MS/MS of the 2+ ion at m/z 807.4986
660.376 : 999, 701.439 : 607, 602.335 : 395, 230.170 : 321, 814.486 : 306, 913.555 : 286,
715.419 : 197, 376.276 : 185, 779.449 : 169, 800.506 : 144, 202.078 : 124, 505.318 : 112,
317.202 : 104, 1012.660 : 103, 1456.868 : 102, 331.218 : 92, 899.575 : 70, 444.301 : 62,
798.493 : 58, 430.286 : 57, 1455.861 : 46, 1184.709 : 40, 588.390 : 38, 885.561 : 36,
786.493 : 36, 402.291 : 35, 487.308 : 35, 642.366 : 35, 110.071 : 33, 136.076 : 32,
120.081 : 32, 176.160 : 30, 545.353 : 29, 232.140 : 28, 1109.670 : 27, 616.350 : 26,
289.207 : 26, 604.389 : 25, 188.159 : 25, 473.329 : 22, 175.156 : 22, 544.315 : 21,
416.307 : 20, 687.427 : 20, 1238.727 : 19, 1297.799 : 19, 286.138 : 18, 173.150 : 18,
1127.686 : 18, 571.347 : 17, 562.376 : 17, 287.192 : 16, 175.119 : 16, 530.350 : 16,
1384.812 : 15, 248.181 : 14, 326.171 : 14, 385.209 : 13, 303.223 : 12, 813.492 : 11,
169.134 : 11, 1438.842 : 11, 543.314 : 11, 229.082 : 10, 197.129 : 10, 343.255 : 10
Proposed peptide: (tmt)-SLGDIVVPVEK(tmt) (confident)
Elemental formula: C68[13C]8H130N14[15N]2O21
Calculated mass: 1612.9806 Da
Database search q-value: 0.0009
Termini: one end was not made by the enzyme
Labelled peaks: 169.134 int. VP-28, 197.129 int. VP, 230.170 tag ion, 286.138 int. LGD, 289.207 a_1, 317.202 b_1, 326.171 int. PVE, 376.276 y_1, 385.209 int. GDIV, 402.291 a_2, 430.286 b_2, 487.308 b_3, 505.318 y_2, 602.335 b_4, 604.389 y_3, 687.427 a_5, 701.439 y_4, 715.419 b_5, 786.493 a_6, 798.493 p-18^2+, 800.506 y_5, 814.486 b_6, 885.561 a_7, 899.575 y_6, 913.555 b_7, 1012.660 y_7, 1109.670 b_9, 1127.686 y_8, 1184.709 y_9, 1238.727 b_10, 1297.799 y_10

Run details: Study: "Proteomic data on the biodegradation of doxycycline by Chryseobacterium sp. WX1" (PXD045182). Source organism: Chryseobacterium sp. P567. Experimental condition: strain: WX1; material: cells; time: 24 h; medium: doxycycline degradation medium. The protease here was trypsin. Instrument and fragmentation method: Orbitrap Exploris 480, HCD.